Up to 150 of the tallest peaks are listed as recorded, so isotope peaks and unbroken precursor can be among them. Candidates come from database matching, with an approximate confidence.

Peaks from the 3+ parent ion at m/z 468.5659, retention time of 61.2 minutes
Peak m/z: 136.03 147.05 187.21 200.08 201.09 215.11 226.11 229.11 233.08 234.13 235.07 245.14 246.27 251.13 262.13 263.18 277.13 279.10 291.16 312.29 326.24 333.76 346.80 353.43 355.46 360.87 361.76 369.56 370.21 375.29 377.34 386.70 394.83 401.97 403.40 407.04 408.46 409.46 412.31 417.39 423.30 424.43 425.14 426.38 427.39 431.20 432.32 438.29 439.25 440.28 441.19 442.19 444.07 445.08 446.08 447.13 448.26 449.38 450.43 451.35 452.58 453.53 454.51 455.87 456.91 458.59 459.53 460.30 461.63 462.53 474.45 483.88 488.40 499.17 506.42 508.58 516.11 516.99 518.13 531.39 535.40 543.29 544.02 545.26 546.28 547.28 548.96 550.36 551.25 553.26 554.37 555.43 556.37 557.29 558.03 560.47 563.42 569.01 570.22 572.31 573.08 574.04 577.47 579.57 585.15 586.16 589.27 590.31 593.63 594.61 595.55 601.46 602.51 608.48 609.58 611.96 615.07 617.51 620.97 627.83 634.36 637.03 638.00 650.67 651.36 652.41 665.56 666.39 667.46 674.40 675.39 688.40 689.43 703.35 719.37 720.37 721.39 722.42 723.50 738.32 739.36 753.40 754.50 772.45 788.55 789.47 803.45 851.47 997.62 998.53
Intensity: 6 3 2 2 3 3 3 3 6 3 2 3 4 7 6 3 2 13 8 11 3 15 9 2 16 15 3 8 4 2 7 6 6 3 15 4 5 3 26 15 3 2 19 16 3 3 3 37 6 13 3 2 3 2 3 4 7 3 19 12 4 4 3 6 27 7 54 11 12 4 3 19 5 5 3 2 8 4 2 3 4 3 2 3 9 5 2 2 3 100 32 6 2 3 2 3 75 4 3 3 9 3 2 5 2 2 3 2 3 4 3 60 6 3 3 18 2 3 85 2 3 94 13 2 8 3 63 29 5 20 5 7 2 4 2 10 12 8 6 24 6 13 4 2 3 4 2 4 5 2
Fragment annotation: {"147.05": "y_1", "279.10": "b_2", "291.16": "y_3", "333.76": "y_6^2+", "360.87": "b_6-H2O^2+", "369.56": "b_6^2+", "417.39": "b_7-H2O^2+", "438.29": "y_4", "439.25": "y_4 M+1", "483.88": "b_8^2+", "553.26": "y_5", "554.37": "y_5 M+1", "563.42": "y_10^2+", "611.96": "y_11-H2O^2+", "620.97": "y_11^2+", "651.36": "b_5", "652.41": "b_5 M+1", "720.37": "b_6-H2O", "738.32": "b_6", "739.36": "b_6 M+1", "753.40": "y_7", "754.50": "y_7 M+1", "851.47": "b_7"}
Leading candidate: YDKPFSLDFSGK
Probability: 99%
Mods: none | Calculated mass: 1402.6769 Da | Error: -0.7 ppm | Bond coverage: 8 of 11 | From protein: Transglutaminase-like domain-containing protein (CD630_30430, Q184N0) | Protein positions: 302-313 | Order taken from the database: K3-F5, S10-G11

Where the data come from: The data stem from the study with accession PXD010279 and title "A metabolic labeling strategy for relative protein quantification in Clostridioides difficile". Sample: Clostridioides difficile 630. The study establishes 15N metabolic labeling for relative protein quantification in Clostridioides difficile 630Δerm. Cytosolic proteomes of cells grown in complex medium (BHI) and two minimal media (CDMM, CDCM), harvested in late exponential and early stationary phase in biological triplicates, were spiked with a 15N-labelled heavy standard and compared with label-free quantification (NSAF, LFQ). The digest was prepared with trypsin. Instrument used: LTQ Orbitrap Velos. Fragmentation used: CID. Expect fragment mass errors of up to 0.5 m/z.